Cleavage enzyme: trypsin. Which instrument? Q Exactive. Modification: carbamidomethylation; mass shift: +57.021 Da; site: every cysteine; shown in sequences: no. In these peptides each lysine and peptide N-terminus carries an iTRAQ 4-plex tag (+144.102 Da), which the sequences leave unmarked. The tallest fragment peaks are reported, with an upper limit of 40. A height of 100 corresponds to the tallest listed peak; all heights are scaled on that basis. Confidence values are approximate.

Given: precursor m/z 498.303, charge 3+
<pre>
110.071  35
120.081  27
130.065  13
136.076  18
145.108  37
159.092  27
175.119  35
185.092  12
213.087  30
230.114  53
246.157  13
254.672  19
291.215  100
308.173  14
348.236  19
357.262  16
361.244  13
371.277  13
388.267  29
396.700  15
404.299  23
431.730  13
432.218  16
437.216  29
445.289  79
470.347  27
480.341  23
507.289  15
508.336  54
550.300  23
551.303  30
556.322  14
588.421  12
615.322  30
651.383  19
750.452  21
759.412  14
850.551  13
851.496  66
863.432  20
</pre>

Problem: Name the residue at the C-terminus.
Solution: The residue is lysine (K).

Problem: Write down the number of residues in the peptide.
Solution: 11 amino acid residues.

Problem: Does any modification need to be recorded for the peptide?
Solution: None.

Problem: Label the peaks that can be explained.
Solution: 291.215 = y1; 388.267 = y2; 445.289 = y3; 759.412 = y6; 371.277 = b2; 508.336 = b3; 254.672 = b3++; 556.322 = y4-H2O; 480.341 = a3; 110.071 = imm. H; 145.108 = cleaved tag

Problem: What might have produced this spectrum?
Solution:
1. ILHLLGQEGPK (prob. 90%)

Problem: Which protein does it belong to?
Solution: Coatomer subunit gamma-1 (Copg1, Q9QZE5), residues 455 to 465.

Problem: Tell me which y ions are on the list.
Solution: y1, y2, y3 and y6.

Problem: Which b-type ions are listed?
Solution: b2 and b3.

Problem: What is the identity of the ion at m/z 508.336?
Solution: Peak m/z 508.336 -> b3: the first 3 residues (ILH), charge 1+.